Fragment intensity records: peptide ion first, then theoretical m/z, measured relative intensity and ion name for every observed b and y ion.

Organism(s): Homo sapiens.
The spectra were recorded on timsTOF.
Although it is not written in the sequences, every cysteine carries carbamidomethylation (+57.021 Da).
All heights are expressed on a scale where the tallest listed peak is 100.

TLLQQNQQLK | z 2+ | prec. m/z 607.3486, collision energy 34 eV
630.3569   100 "y5",
215.1390   64 "b2",
886.4741   60 "y7",
758.4155   59 "y6",
328.2231   40 "b3",
516.3140   37 "y4",
999.5582   35 "y8",
584.3402   31 "b5",
388.2554   12 "y3",
456.2816   4 "b4"

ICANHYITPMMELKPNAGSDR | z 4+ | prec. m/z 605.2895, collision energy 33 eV
716.3322   100 "y7",
674.8210   26 "y12^2+",
759.3243   25 "b6",
596.2609   17 "b5",
609.3008   14 "y11^2+",
543.7805   14 "y10^2+",
723.3474   14 "y13^2+",
619.2794   13 "y6",
505.2365   13 "y5",
844.4272   11 "y8",
358.6697   10 "y7^2+",
957.5112   10 "y9",
479.2592   8 "y9^2+",
872.4083   7 "b7",
601.2783   6 "b10^2+",
973.4560   6 "b8",
274.1220   5 "b2",
345.1591   5 "b3",
1201.5493   5 "b10",
459.2020   5 "b4",
487.2317   5 "b8^2+",
535.7581   5 "b9^2+",
1086.5538   4 "y10",
422.7172   4 "y8^2+",
773.8713   4 "y14^2+",
298.6341   4 "b5^2+",
434.1994   4 "y4",
731.3198   3 "b12^2+",
1070.5088   3 "b9",
175.1190   3 "y1",
380.1658   3 "b6^2+",
830.4133   3 "y15^2+",
1332.5897   3 "b11",
1461.6323   3 "b12",
1348.6348   2 "y12",
980.4744   2 "y17^2+",
1217.5942   2 "y11",
436.7078   2 "b7^2+",
957.4572   1 "b16^2+",
1037.4958   1 "y18^2+",
1445.6875   1 "y13"

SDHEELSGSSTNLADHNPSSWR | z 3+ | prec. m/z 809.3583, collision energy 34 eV
598.2103   100 "b5",
340.1252   89 "b3",
979.4536   73 "y18^2+",
632.3151   70 "y5",
814.8742   61 "y15^2+",
798.3264   57 "b7",
711.2944   49 "b6",
746.3580   45 "y6",
998.4438   43 "y8"

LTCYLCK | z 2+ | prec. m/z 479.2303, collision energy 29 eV
844.3692   100 "y6",
538.2330   78 "b4",
307.1435   68 "y2",
583.2908   51 "y4",
420.2275   38 "y3",
743.3215   36 "y5"

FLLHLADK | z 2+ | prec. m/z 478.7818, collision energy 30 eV
696.4039   100 "y6",
446.2609   90 "y4",
810.4509   24 "b7",
333.1768   22 "y3",
809.4880   13 "y7",
583.3198   7 "y5"

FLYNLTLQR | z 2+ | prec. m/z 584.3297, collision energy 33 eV
517.3093   100 "y4",
907.4996   83 "y7",
744.4363   80 "y6",
630.3933   75 "y5",
416.2616   49 "y3",
303.1775   27 "y2",
752.3978   19 "b6",
538.2660   18 "b4",
261.1598   13 "b2",
1020.5837   12 "y8",
424.2231   11 "b3"